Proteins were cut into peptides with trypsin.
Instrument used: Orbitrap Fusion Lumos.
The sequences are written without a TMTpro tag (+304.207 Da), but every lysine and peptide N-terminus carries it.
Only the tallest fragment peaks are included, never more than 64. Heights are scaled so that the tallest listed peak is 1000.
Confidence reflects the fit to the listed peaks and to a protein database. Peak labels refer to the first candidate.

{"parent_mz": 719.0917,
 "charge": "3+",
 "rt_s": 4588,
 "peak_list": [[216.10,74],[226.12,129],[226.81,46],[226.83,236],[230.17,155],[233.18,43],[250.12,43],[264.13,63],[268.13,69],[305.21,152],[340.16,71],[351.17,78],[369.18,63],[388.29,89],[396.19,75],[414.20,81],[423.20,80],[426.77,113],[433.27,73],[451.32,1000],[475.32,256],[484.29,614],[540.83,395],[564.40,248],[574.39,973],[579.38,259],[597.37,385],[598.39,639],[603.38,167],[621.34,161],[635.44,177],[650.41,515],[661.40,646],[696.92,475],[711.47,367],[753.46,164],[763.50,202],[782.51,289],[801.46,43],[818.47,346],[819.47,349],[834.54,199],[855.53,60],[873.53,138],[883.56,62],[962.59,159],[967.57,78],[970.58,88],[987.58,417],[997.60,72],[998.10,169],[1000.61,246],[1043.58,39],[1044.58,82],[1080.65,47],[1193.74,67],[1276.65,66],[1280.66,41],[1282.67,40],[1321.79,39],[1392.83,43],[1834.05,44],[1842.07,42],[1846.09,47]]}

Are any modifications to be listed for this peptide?
No, none.

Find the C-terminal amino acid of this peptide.
Lysine, symbol K.

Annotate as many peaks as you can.
451.32 is y1 +K; 598.39 is y2 +F; 711.47 is y3 +I; 782.51 is y4 +A; 883.56 is y5 +T; 970.58 is y6 +S; 475.32 is b2 +GI; 574.39 is b3 +V; 873.53 is b6 +PTT; 987.58 is b7 +N; 433.27 is y5-H2O 2+; 855.53 is b6-H2O; 414.20 is int. PTTN; 305.21 is whole tag

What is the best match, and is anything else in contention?
GIVPTTNPTSTAIFK
Conf.: almost certain

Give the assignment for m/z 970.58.
Peak at m/z 970.58, assigned y6: the last 6 residues (STAIFK), charge 1+.

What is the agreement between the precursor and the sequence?
The m/z should be 719.0921 in theory, so the error is -0.6 ppm.

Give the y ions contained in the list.
y1, y2, y3, y4, y5 and y6.

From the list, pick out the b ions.
b2, b3, b6 and b7.